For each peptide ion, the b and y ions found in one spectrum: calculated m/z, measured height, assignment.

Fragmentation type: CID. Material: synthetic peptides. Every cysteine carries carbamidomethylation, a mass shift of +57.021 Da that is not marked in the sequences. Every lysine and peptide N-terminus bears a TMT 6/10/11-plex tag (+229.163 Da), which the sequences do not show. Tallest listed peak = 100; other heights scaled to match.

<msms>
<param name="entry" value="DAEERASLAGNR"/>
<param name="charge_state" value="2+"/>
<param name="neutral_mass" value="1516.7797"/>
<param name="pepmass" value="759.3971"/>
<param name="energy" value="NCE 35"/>
<mass>345.197 346.183 416.234 417.220 422.741 487.262 494.749 530.305 545.277 587.302 617.337 672.341 674.319 688.374 830.421 844.475 973.517 1172.611 1173.597 1343.675</mass>
<int>6 1 2 2 2 9 5 1 10 100 2 11 10 6 3 5 6 1 5 5</int>
<ann>"b1" "y3" "b2" "y4" "y8(2+)" "y9(2+)" "b7(2+)" "y5" "b3" "y11(2+)" "y6" "b11(2+)" "b4" "y7" "b5" "y8" "y9" "b9" "y11" "b11"</ann>
</msms>

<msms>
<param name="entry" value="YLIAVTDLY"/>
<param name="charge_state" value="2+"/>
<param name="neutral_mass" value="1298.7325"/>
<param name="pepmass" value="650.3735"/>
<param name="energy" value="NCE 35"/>
<mass>295.165 511.240 610.308 619.402 681.345 690.439 789.507 890.555 1005.582 1118.666</mass>
<int>11 26 5 26 11 26 74 11 100 11</int>
<ann>"y2" "y4" "y5" "b3" "y6" "b4" "b5" "b6" "b7" "b8"</ann>
</msms>

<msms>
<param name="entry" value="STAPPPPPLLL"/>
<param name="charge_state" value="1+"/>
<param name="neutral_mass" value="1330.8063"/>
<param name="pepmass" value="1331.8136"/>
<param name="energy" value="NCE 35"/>
<mass>455.323 489.287 552.376 586.340 649.428 683.393 746.481 780.445 843.534 877.498 914.571 1087.635 1200.719</mass>
<int>3 4 16 4 58 3 30 5 100 2 3 9 21</int>
<ann>"y4" "b3" "y5" "b4" "y6" "b5" "y7" "b6" "y8" "b7" "y9" "b9" "b10"</ann>
</msms>

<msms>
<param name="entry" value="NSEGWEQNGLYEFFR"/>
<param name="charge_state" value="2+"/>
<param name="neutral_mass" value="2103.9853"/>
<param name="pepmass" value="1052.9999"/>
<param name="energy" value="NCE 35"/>
<mass>322.187 344.213 431.245 469.256 523.259 560.288 587.288 598.298 617.309 744.849 761.362 773.360 803.389 837.881 874.446 881.397 931.467 932.431 1045.510 1060.490 1173.569 1174.533 1231.554 1302.611 1344.638 1488.691 1507.702 1545.712 1636.744 1674.755 1761.787 1930.881</mass>
<int>5 29 13 24 13 58 19 10 21 10 48 15 45 24 18 10 45 100 26 11 55 81 18 34 34 27 15 45 31 13 13 26</int>
<ann>"y2" "b1" "b2" "y3" "y8(2+)" "b3" "y9(2+)" "y4" "b4" "y11(2+)" "y5" "y12(2+)" "b5" "y13(2+)" "y6" "y14(2+)" "y7" "b6" "y8" "b7" "y9" "b8" "b9" "y10" "b10" "y11" "b11" "y12" "b12" "y13" "y14" "b14"</ann>
</msms>

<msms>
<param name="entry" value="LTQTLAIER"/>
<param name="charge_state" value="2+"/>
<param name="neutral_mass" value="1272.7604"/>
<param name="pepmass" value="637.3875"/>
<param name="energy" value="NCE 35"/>
<mass>244.645 304.162 343.254 351.711 415.740 417.246 444.302 466.264 488.283 572.361 601.367 673.408 702.414 786.492 830.473 857.529 931.521 970.613 1099.656</mass>
<int>1 4 57 4 2 5 11 1 9 12 12 22 34 29 21 71 100 39 72</int>
<ann>"y4(2+)" "y2" "b1" "y6(2+)" "y7(2+)" "y3" "b2" "y8(2+)" "y4" "b3" "y5" "b4" "y6" "b5" "y7" "b6" "y8" "b7" "b8"</ann>
</msms>

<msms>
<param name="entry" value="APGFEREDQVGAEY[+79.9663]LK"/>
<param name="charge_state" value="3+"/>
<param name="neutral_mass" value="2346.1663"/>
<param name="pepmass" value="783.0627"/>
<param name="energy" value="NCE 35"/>
<mass>301.207 376.276 444.250 455.282 489.360 495.249 508.772 566.285 602.350 630.315 666.326 679.849 708.359 730.847 731.393 732.389 743.878 808.898 861.432 929.914 932.469 946.953 975.464 986.456 989.491 1016.536 1023.990 1088.559 1131.563 1216.618 1331.645 1358.690</mass>
<int>11 9 4 1 5 3 3 100 3 11 8 10 12 2 11 11 12 16 1 6 6 4 23 6 19 4 30 7 3 1 2 1</int>
<ann>"b1" "y1" "b6(2+)" "b3" "y2" "y6(2+)" "b7(2+)" "b8(2+)" "b4" "b9(2+)" "y9(2+)" "b10(2+)" "b11(2+)" "y10(2+)" "b5" "y3" "b12(2+)" "y11(2+)" "y4" "b14(2+)" "y5" "y13(2+)" "y14(2+)" "b15(2+)" "y6" "b7" "y15(2+)" "y7" "b8" "y8" "y9" "b10"</ann>
</msms>